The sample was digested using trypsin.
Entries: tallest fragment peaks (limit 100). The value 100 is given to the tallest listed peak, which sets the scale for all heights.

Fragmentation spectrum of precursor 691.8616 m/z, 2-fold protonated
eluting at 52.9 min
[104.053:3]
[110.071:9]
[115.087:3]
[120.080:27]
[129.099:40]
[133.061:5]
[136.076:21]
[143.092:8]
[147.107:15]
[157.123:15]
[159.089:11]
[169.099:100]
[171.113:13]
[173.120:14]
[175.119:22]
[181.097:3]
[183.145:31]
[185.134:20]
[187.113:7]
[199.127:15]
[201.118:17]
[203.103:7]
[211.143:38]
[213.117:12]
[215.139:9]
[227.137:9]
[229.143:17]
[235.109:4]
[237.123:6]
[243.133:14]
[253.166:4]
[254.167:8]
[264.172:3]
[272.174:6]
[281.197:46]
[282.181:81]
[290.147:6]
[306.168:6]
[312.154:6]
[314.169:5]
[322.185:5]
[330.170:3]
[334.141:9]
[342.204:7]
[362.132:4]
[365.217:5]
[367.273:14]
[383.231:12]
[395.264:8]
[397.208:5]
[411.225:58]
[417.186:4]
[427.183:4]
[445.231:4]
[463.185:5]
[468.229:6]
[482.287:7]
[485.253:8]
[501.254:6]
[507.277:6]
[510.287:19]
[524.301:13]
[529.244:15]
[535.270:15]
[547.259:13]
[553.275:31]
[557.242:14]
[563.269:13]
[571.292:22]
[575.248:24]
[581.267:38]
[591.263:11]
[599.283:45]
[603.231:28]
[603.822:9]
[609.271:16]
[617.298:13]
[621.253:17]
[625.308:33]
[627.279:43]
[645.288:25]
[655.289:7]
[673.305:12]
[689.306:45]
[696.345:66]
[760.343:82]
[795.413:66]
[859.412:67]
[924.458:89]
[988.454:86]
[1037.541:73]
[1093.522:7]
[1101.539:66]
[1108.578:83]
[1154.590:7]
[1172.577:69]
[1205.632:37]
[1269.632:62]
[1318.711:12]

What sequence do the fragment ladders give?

From precursor m/z 691.8616 and charge 2+, the neutral mass comes to 1381.709 Da.

y series, reading in from the C-terminus, initial value water plus a proton (19.018):
y1 175.119: +156.101 = R
y2 322.185: +147.066 = F
y3 485.253: +163.068 = Y
y5 689.306: +204.053 = possibly C + T, or G + M(+15.99)
y6 760.343: +71.037 = A
y7 859.412: +99.069 = V
y8 988.454: +129.042 = E
y9 1101.539: +113.085 = L/I
y10 1172.577: +71.038 = A
y11 1269.632: +97.055 = P
Taking the last y ion from MH+ leaves 113.08 = L/I

b series, read from the N-terminus, beginning at a proton (1.007):
b2 211.143: +210.136 = possibly L/I + P
b3 282.181: +71.038 = A
b4 395.264: +113.083 = L/I

Partial sequence: LPALEVA{204.053}YFR. Mass does not tell L from I, so L stands for either.

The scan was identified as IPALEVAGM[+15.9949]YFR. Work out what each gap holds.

The gap of 204.053 is GM[+15.9949], calculated 204.057.
Total: 1381.706 Da calculated, 1381.709 Da from the precursor.

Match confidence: 99%
Peak labels: 104.05 -> imm M | 120.08 -> imm F | 136.08 -> imm Y | 175.12 -> y1 | 211.14 -> b2 | 264.17 -> b3-18 | 282.18 -> b3 | 314.17 -> internal ALE | 322.19 -> y2 | 342.20 -> internal LEV | 395.26 -> b4 | 411.23 -> internal PALE | 485.25 -> y3 | 625.31 -> y5-64 | 689.31 -> y5 | 696.35 -> y6-64 | 760.34 -> y6 | 795.41 -> y7-64 | 859.41 -> y7 | 924.46 -> y8-64 | 988.45 -> y8 | 1037.54 -> y9-64 | 1101.54 -> y9 | 1108.58 -> y10-64 | 1172.58 -> y10 | 1205.63 -> y11-64 | 1269.63 -> y11